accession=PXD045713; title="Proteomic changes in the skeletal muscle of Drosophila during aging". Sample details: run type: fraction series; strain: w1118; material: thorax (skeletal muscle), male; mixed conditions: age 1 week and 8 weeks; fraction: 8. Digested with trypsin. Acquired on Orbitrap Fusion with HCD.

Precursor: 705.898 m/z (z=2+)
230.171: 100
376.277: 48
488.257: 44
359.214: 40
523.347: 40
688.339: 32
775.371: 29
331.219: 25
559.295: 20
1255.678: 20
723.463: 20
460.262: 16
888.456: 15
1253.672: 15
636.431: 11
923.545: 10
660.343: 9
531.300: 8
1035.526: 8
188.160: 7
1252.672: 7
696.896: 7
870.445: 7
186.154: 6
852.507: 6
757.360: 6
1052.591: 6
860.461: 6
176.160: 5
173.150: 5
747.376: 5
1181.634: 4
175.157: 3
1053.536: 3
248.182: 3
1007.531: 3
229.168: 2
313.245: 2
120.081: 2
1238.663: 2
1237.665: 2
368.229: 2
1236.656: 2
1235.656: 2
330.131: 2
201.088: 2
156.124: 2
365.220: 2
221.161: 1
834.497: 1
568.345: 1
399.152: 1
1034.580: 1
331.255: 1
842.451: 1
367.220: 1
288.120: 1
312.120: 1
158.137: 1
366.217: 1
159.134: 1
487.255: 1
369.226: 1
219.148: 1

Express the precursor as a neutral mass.
The calculation (m/z − 1.00728) × 2 returns 1409.781 Da.

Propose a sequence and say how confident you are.
(tmt)-EEAESLFK(tmt) - confident, 99%

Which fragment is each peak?
230.17 -> intact tag, 376.28 -> y1, 488.26 -> b2, 359.21 -> b1, 523.35 -> y2, 688.34 -> b4, 775.37 -> b5, 331.22 -> a1, 559.30 -> b3, 723.46 -> y4, 460.26 -> a2, 888.46 -> b6, 636.43 -> y3, 923.55 -> y6, 660.34 -> a4, 531.30 -> a3, 1035.53 -> b7, 696.90 -> p-H2O++, 870.45 -> b6-H2O, 852.51 -> y5, 757.36 -> b5-H2O, 1052.59 -> y7, 860.46 -> a6, 747.38 -> a5, 1007.53 -> a7, 120.08 -> F immonium, 330.13 -> internal EAE, 201.09 -> internal EA, 834.50 -> y5-H2O, 1034.58 -> y7-H2O, 288.12 -> internal AES, 312.12 -> internal EAE-H2O

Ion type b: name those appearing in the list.
b1, b2, b3, b4, b5, b6 and b7.

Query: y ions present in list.
y1, y2, y3, y4, y5, y6 and y7.